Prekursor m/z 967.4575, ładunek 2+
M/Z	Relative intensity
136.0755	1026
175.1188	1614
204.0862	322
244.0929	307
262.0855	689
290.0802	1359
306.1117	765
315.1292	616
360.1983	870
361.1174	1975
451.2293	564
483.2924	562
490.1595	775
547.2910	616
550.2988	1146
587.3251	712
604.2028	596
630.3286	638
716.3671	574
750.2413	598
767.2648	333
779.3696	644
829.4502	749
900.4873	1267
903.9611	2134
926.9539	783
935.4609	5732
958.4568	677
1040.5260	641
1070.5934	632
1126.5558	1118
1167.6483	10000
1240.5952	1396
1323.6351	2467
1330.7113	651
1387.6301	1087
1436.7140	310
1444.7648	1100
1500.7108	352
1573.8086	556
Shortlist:
1. C[+57.0215]EAENYPGLALEQVGQR, 0.99
Modified residues: carbamidomethylation on C1; Elemental formula: C81H128N24O29S; Monoisotopic mass: 1932.9000 Da; Precursor error: +0.2 ppm; Backbone bonds with an ion: 12 of 16; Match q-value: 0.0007
What each peak is:
175.1188,y1
360.1983,y3
587.3251,y5
716.3671,y6
829.4502,y7
900.4873,y8
1070.5934,y10
1167.6483,y11
1330.7113,y12
1444.7648,y13
1573.8086,y14
290.0802,b2
361.1174,b3
490.1595,b4
604.2028,b5
767.2648,b6
750.2413,b6-NH3
262.0855,a2
958.4568,prec-H2O++
244.0929,int(EN)
315.1292,int(AEN)
136.0755,Imm-Y

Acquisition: Sampled organism(s): Capra hircus. Sample details: material: rumen fluid. Digestion was done with trypsin. The mass spectrometer was Q Exactive HF.